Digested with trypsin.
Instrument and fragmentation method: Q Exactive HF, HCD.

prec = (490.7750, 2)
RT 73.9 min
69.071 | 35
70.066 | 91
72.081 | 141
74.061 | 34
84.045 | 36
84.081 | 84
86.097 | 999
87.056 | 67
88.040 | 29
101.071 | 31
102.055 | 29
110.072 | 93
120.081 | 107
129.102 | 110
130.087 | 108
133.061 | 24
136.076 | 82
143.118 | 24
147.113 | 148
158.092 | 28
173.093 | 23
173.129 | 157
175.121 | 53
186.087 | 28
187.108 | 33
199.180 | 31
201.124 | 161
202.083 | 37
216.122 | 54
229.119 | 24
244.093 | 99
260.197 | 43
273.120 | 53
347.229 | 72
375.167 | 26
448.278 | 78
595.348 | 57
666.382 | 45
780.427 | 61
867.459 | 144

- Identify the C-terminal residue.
  That is lysine (K).

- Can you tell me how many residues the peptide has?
  9 amino acid residues.

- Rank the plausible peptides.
  ISNAFTSLK
Probability correct: 0.99

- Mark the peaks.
  74.06 imm(T), 84.08 imm(K-NH3), 86.10 imm(L/I), 87.06 imm(N), 120.08 imm(F), 129.10 y1-H2O, 130.09 y1-NH3, 147.11 y1, 158.09 internal NA-CO, 173.13 a2, 186.09 internal NA, 201.12 b2, 202.08 internal SN, 260.20 y2, 273.12 internal SNA, 347.23 y3, 448.28 y4, 595.35 y5, 666.38 y6, 780.43 y7, 867.46 y8

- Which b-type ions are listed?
  b2.

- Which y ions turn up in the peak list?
  y1, y2, y3, y4, y5, y6, y7 and y8.

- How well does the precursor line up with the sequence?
  +1.6 ppm, based on a calculated m/z of 490.7742.

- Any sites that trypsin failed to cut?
  Zero.